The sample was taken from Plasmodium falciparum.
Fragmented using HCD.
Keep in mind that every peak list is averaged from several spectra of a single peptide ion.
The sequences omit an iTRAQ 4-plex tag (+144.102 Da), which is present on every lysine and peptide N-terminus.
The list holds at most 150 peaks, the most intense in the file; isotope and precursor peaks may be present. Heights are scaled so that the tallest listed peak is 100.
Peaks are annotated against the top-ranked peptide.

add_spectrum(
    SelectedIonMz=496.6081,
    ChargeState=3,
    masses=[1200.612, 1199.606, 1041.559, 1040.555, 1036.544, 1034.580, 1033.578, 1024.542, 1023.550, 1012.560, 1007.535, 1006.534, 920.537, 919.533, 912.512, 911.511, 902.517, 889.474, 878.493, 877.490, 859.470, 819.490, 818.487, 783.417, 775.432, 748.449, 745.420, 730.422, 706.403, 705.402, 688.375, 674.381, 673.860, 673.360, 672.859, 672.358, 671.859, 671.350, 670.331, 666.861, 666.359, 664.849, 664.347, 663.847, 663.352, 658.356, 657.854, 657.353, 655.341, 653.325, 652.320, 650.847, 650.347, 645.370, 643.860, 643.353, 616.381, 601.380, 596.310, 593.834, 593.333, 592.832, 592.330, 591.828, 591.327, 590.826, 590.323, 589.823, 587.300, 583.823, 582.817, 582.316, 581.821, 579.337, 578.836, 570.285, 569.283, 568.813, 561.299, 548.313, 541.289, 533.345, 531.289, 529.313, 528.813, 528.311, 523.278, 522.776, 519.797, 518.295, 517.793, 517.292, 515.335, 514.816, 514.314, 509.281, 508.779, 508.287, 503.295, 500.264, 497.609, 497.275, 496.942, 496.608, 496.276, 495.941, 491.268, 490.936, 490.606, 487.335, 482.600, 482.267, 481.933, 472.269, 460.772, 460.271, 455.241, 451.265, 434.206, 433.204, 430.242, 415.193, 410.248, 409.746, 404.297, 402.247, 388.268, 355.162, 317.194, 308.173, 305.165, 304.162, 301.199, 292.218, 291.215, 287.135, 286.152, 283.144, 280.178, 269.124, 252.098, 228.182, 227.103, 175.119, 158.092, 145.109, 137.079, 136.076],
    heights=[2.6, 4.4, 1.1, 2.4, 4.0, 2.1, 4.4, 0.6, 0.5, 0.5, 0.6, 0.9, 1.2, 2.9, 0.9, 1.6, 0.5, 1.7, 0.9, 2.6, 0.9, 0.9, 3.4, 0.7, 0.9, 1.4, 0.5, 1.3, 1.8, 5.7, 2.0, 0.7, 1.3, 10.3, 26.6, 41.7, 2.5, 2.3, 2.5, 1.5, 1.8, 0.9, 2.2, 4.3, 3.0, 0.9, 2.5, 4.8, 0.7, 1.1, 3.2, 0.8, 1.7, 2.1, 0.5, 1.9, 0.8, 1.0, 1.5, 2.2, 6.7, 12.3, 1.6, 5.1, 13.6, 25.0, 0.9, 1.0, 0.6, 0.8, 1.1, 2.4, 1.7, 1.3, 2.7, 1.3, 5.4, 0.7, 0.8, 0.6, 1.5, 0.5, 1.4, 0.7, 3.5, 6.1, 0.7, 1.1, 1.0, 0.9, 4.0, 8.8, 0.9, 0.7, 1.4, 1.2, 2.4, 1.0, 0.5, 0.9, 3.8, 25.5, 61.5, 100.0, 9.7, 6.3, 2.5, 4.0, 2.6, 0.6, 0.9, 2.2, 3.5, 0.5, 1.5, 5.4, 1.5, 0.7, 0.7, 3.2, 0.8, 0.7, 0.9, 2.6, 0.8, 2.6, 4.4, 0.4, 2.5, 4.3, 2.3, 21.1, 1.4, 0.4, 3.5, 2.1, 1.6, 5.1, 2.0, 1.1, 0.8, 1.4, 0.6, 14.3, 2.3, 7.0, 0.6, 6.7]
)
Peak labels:
175.119	y(1)
304.162	y(2)
433.204	y(3)
705.402	y(4)
818.487	y(5)
409.746	y(5)^2
919.533	y(6)
460.271	y(6)^2
1033.578	y(7)
517.292	y(7)^2
590.826	y(8)^2
308.173	b(1)
455.241	b(2)
569.283	b(3)
670.331	b(4)
783.417	b(5)
528.311	b(6)^2
592.832	b(7)^2
657.353	b(8)^2
158.092	y(1)-17
286.152	y(2)-18
287.135	y(2)-17
415.193	y(3)-18
688.375	y(4)-17
451.265	y(6)-18^2
508.287	y(7)-18^2
508.779	y(7)-17^2
581.821	y(8)-18^2
582.316	y(8)-17^2
652.320	b(4)-18
519.797	b(6)-17^2
280.178	a(1)
541.289	a(3)
490.606	prec-18^3
490.936	prec-17^3
496.608	prec^3
402.247	KE internal
487.335	TLK internal
515.335	LKE internal
531.289	KEE internal
601.380	NTLK internal
616.381	TLKE internal
136.076	Imm-Y
145.109	intact tag
137.079	Imm-Y isotope
305.165	y(2) isotope
410.248	y(5)^2 isotope
434.206	y(3) isotope
460.772	y(6)^2 isotope
491.268	prec-17^3 isotope
496.942	prec^3 isotope
497.275	prec^3 2nd isotope
497.609	prec^3 3rd isotope
509.281	y(7)-17^2 isotope
517.793	y(7)^2 isotope
518.295	y(7)^2 2nd isotope
528.813	b(6)^2 isotope
529.313	b(6)^2 2nd isotope
570.285	b(3) isotope
582.817	y(8)-17^2 isotope
591.327	y(8)^2 isotope
591.828	y(8)^2 2nd isotope
592.330	y(8)^2 3rd isotope
593.333	b(7)^2 isotope
593.834	b(7)^2 2nd isotope
653.325	b(4)-18 isotope
657.854	b(8)^2 isotope
658.356	b(8)^2 2nd isotope
706.403	y(4) isotope
819.490	y(5) isotope
920.537	y(6) isotope
1034.580	y(7) isotope
Peptide: YFNTLKEER, firm, 99%
Elemental formula: C62[13C]6H106N16[15N]2O19
Calculated monoisotopic mass: 1486.8024 Da
Explained intensity: 69%
Bond coverage: 8 of 8
Order not shown by the fragments: none